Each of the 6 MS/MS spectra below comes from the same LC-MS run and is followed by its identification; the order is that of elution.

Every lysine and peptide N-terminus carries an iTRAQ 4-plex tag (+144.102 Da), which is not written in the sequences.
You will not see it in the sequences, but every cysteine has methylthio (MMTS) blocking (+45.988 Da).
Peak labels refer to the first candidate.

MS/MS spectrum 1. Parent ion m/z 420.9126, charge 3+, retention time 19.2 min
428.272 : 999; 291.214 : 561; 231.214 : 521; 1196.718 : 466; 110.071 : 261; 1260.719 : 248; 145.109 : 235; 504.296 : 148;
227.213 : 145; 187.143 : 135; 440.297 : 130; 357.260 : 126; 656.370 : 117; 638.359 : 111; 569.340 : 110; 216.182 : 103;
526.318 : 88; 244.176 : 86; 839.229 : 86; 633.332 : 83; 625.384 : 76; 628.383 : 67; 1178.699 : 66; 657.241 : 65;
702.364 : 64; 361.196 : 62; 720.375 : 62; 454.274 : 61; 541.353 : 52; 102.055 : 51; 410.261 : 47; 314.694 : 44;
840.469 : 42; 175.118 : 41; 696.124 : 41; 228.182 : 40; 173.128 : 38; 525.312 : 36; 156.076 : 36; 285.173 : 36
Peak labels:
291.214	y1 +K
428.272	y2 +H
541.353	y3 +I
628.383	y4 +S
314.694	y4^2+
244.176	b1 +V
357.260	b2 +L
504.296	b3 +M[Oxidation]
633.332	b4 +E
720.375	b5 +S
410.261	y2-H2O
840.469	y6-CH4SO
440.297	b3-CH4SO
569.340	b4-CH4SO
656.370	b5-CH4SO
702.364	b5-H2O
216.182	a1
1260.719	precursor
102.055	imm. E
110.071	imm. H
145.109	tag ion
Ranked matches:
1. VLM[Oxidation]ESIHK	99%
Calculated monoisotopic mass: 1259.7151 Da
Precursor mass error: +0.7 ppm
Residues the ladder does not order: none

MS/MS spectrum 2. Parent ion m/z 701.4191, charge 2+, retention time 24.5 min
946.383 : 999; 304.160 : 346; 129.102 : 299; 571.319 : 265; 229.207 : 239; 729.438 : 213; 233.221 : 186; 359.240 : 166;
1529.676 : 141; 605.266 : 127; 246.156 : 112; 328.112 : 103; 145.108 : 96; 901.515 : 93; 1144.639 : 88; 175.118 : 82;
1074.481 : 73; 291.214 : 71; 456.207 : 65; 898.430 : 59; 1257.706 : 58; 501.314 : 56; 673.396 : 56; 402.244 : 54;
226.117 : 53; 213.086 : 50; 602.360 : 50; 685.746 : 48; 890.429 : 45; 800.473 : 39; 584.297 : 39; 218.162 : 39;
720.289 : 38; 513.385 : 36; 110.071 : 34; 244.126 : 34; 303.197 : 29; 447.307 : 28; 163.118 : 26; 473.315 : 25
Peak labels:
291.214	y1 +K
447.307	y3 +GV
729.438	y6 +PGQ
800.473	y7 +A
901.515	y8 +T
1144.639	y11 +SGV
402.244	b3 +LSG
501.314	b4 +V
602.360	b5 +T
673.396	b6 +A
145.108	tag ion
Ranked matches:
1. LSGVTAPGQGVK	99%
Calculated monoisotopic mass: 1400.8231 Da
Precursor mass error: +0.4 ppm
Residues the ladder does not order: S2-G3, P7-Q9, G10-V11

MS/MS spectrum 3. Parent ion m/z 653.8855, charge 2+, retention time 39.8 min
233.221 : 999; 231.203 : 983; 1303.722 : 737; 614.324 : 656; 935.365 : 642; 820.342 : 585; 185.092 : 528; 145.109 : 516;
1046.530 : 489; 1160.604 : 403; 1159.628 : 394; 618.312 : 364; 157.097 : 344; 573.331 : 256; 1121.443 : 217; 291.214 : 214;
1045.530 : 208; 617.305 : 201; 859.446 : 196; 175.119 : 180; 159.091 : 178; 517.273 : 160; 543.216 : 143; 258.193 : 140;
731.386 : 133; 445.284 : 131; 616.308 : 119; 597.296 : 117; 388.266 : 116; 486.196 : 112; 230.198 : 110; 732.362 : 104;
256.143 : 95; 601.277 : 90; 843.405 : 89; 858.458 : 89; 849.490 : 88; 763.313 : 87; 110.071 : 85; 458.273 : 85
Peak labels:
291.214	y1 +K
388.266	y2 +P
445.284	y3 +G
849.490	y7
458.273	b3 +ELA
731.386	b6-H2O
145.109	tag ion
Ranked matches:
1. ELAFGSLGPK	90%
Calculated monoisotopic mass: 1305.7536 Da
Precursor mass error: +2.2 ppm
Residues the ladder does not order: E1-A3, F4-L7

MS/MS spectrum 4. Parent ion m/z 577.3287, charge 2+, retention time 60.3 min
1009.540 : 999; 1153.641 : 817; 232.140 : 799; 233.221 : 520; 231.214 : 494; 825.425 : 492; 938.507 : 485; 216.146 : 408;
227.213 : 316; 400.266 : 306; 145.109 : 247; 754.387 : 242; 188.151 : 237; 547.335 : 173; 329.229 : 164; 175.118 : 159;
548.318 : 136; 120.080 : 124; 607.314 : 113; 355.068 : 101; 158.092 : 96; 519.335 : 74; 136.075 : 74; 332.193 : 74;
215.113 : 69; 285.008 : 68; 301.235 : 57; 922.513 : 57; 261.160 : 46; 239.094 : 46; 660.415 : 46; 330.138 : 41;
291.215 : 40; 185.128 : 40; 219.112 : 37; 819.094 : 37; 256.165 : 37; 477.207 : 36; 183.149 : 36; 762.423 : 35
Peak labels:
175.118	y1 +R
232.140	y2 +G
607.314	y5 +LFD
754.387	y6 +F
825.425	y7 +A
938.507	y8 +I
216.146	b1 +A
329.229	b2 +I
400.266	b3 +A
547.335	b4 +F
660.415	b5 +L
922.513	b7 +FD
158.092	y1-NH3
215.113	y2-NH3
330.138	y3-NH3
477.207	y4-NH3
188.151	a1
301.235	a2
1153.641	precursor
185.128	int IA
219.112	int AF
261.160	int FL
332.193	int IAF
120.080	imm. F
145.109	tag ion
Ranked matches:
1. AIAFLFDGR	99%
Calculated monoisotopic mass: 1152.6413 Da
Precursor mass error: +1.3 ppm
Residues the ladder does not order: F6-D7

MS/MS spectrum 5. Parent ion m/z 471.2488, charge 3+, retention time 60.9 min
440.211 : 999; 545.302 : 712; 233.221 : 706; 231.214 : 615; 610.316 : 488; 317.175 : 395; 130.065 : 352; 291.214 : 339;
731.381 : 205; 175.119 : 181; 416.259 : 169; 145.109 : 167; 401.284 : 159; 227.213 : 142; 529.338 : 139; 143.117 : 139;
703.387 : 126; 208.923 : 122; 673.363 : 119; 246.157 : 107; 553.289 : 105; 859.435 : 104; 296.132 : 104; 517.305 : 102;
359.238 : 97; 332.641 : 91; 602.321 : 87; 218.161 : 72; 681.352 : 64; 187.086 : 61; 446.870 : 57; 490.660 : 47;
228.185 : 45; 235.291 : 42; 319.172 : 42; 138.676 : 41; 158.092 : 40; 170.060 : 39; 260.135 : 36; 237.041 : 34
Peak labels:
291.214	y1 +K
440.211	y2 +C
553.289	y3 +L
610.316	y4 +G
681.352	y5 +A
246.157	b1 +T
359.238	b2 +L
416.259	b3 +G
545.302	b4 +E
731.381	b5 +W
859.435	b7 +AG
218.161	a1
517.305	a4
703.387	a5
145.109	tag ion
Ranked matches:
1. TLGEWAGLCK	99%
Calculated monoisotopic mass: 1410.7243 Da
Precursor mass error: +0.2 ppm
Residues the ladder does not order: none

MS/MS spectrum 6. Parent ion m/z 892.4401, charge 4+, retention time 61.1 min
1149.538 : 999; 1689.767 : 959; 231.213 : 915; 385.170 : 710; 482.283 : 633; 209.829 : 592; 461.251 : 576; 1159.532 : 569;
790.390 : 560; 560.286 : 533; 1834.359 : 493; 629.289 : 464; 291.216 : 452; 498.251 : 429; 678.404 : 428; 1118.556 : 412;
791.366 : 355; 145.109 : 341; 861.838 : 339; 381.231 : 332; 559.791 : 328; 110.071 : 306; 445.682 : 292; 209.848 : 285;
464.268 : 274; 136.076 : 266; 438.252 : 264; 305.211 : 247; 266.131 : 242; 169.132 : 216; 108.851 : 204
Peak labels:
790.390	y6
1149.538	y9 +PFD
1689.767	y14
1159.532	y20^2+
381.231	b2 +HV
482.283	b3 +T
678.404	b5 +PV
461.251	b7^2+ +NE
464.268	b3-H2O
1118.556	b9-H2O
559.791	b9-H2O^2+
560.286	b9-NH3^2+
385.170	int PTGE
498.251	int PTGEI
110.071	imm. H
145.109	tag ion
Ranked matches:
1. HVTPVNENTIPTGEIMPVQDTPFDFTTEHR	90%
Calculated monoisotopic mass: 3565.7269 Da
Precursor mass error: +1.2 ppm
Residues the ladder does not order: H1-V2, P4-V5, N6-E7, N8-I10, P11-M16, P17-T21, P22-D24, F25-R30

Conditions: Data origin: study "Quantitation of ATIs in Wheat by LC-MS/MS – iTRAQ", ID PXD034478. Species listed for the study: Triticum aestivum and Triticum turgidum subsp. durum. Amylase/trypsin inhibitors (ATIs) were silenced in common wheat (Bobwhite, by RNAi) and durum wheat (Svevo, by CRISPR-Cas9 editing), and controls and silenced lines were compared by several LC-MS/MS quantitation approaches. In this iTRAQ dataset each durum or common wheat repetition combined the control cultivar (two channels) and one silenced line (two channels) in a 4-plex, fractionated into 12 high-pH fractions. Recorded for this sample: material: wholemeal flour (grain); extract: total extractable protein (50% 1-propanol, Tris-HCl, DTT), tryptic peptides; itraq mix: control cultivar (114, 116) and ATI-silenced line (115, 117). Digested with trypsin. Data acquired on Q Exactive HF.